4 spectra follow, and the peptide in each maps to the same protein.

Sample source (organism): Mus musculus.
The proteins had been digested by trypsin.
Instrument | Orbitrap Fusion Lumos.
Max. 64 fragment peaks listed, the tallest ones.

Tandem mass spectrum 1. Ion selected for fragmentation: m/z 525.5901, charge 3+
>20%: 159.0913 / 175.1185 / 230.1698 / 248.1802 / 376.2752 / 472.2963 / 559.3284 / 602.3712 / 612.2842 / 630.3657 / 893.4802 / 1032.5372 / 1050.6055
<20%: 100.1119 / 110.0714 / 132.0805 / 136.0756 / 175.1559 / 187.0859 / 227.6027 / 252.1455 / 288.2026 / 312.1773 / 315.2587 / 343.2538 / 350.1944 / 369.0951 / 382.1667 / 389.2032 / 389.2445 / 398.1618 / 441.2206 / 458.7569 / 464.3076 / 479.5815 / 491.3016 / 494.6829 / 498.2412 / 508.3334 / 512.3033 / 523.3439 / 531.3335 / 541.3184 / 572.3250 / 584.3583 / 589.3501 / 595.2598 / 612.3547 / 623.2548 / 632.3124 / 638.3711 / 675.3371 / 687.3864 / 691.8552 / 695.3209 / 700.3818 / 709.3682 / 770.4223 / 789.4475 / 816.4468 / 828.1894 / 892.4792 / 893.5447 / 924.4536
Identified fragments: y1 at 175.12; y2 at 312.18; y3 at 441.22; y4 at 498.24; y5 at 612.28; b1 at 343.25; b2 at 472.30; b3 at 559.33; b4 at 630.37; b5 at 816.45; y5-NH3 at 595.26; y6-CH4SO at 695.32; b3-H2O at 541.32; b4-H2O at 612.35; a1 at 315.26; a3 at 531.33; a4 at 602.37; imm(H) at 110.07; imm(W) at 159.09; whole tag at 230.17
ID: (tmt)-IESAWM(ox)NGEHR (firm, 99%)

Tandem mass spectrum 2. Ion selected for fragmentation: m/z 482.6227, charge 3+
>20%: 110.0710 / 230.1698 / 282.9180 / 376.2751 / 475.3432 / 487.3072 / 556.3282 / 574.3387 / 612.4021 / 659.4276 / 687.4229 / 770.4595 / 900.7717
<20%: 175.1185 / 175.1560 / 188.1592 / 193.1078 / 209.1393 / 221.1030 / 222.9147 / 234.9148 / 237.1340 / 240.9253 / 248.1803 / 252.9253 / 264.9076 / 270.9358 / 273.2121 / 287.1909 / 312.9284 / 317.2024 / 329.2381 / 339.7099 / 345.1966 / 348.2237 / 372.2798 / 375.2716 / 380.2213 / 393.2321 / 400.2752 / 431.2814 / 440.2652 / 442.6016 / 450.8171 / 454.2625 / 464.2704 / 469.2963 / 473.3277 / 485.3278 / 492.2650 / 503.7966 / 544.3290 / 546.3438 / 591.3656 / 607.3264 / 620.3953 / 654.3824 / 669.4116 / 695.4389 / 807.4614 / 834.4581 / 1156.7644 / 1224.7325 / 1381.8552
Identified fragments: y1 at 376.28; y2 at 475.34; y3 at 612.40; y4++ at 380.22; b1 at 287.19; b2 at 400.28; b3 at 487.31; b4 at 574.34; b5 at 687.42; b6 at 834.46; y4-CH4SO at 695.44; y4-CH4SO++ at 348.22; b3-H2O at 469.30; b4-H2O at 556.33; b5-H2O at 669.41; b6-CH4SO at 770.46; a2 at 372.28; a4 at 546.34; a5 at 659.43; internal HV-CO at 209.14; internal HV at 237.13; imm(H) at 110.07; whole tag at 230.17
ID: (tmt)-GISSIM(ox)HVK(tmt) (firm, 99%)

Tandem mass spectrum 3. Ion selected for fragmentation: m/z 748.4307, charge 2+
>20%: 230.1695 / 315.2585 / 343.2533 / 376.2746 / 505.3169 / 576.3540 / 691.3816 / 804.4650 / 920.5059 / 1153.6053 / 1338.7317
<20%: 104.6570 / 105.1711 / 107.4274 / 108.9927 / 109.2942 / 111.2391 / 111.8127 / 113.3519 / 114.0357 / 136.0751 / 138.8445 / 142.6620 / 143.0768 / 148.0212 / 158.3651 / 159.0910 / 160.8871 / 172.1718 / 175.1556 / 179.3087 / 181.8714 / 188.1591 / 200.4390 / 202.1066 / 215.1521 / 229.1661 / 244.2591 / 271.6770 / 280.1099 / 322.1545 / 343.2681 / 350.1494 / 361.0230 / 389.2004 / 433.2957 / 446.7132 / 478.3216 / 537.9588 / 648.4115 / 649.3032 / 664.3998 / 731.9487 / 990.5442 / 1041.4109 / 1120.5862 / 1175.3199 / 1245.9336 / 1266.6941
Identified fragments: y1 at 376.27; y2 at 505.32; y3 at 576.35; y4 at 691.38; y5 at 804.47; y6 at 990.54; y7 at 1153.61; b1 at 343.25; b5 at 920.51; b7 at 1120.59; a1 at 315.26; a2 at 478.32; a3 at 664.40; internal YW-CO at 322.15; internal YW at 350.15; imm(Y) at 136.08; imm(W) at 159.09; whole tag at 230.17
ID: (tmt)-LYWIDAEK(tmt) (firm, 99%)

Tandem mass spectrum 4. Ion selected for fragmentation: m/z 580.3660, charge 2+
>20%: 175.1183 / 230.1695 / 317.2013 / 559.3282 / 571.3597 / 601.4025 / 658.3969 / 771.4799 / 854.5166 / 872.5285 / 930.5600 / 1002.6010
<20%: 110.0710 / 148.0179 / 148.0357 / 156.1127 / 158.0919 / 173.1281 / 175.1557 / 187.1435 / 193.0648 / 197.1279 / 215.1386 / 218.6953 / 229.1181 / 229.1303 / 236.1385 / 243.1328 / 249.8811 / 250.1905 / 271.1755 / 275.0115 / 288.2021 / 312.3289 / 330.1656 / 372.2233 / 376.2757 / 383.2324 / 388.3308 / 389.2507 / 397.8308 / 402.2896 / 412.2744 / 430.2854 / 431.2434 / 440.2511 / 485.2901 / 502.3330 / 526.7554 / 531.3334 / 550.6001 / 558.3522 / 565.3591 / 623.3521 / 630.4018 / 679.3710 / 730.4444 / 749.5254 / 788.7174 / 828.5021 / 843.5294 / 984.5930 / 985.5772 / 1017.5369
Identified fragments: y1 at 175.12; y2 at 288.20; y3 at 389.25; y4 at 502.33; y5 at 601.40; y6 at 730.44; y7 at 843.53; b1 at 317.20; b2 at 430.29; b3 at 559.33; b4 at 658.40; b5 at 771.48; b6 at 872.53; y1-NH3 at 158.09; y2-NH3 at 271.18; y3-NH3 at 372.22; b2-H2O at 412.27; b6-H2O at 854.52; a2 at 402.29; a3 at 531.33; a4 at 630.40; prec-H2O++ at 571.36; internal LT-CO at 187.14; internal LT-H2O at 197.13; internal LT at 215.14; internal EV at 229.12; internal IE at 243.13; whole tag at 230.17
ID: (tmt)-SIEVLTLR (firm, 99%)

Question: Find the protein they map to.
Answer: Low-density lipoprotein receptor-related protein 2 (Lrp2, A2ARV4).